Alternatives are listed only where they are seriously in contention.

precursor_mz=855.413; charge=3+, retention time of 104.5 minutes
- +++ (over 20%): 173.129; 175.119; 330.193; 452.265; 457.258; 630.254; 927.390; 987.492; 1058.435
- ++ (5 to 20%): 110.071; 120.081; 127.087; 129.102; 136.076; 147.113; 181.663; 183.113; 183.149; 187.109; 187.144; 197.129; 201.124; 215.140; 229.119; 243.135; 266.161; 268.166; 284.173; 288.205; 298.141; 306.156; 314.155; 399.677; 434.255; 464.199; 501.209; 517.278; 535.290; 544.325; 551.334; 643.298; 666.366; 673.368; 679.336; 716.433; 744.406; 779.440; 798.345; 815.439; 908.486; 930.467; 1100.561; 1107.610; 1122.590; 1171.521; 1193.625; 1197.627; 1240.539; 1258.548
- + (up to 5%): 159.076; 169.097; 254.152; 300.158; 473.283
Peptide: RNDDEPAEMLSIADVEIDVPAHK, probability 99%
PTMs: none
Elemental formula: C108H174N30O40S
Bond coverage: 16 of 22
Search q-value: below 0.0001
Source protein: DNA-binding response regulator MtrA (mtrA, P9WGM7)
Protein positions: 122-144
Protein's organism: Mycobacterium tuberculosis
Residues whose order the peaks leave open: R1-D4, P6-A7, D14-V15, P20-A21
Interpreted peaks:
927.390,b8
452.265,y4
1058.435,b9
630.254,b5
1240.539,b11-H2O
798.345,b7
551.334,y5
501.209,b4
1193.625,y11
110.071,H immonium
284.173,y2
1171.521,b10
1122.590,y10
298.141,int(EPA)
129.102,y1-H2O
1258.548,b11
908.486,y8
779.440,y7
464.199,b8++
666.366,y6
434.255,y4-H2O
306.156,int(PAH)
268.166,int(VPA)
147.113,y1
399.677,b7++
300.158,int(IAD)

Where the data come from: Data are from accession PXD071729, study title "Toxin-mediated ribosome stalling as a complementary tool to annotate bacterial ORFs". The sample was taken from Mycobacterium tuberculosis H37Rv. Digestion of the proteins employed trypsin. Instrument for these spectra: Orbitrap Eclipse.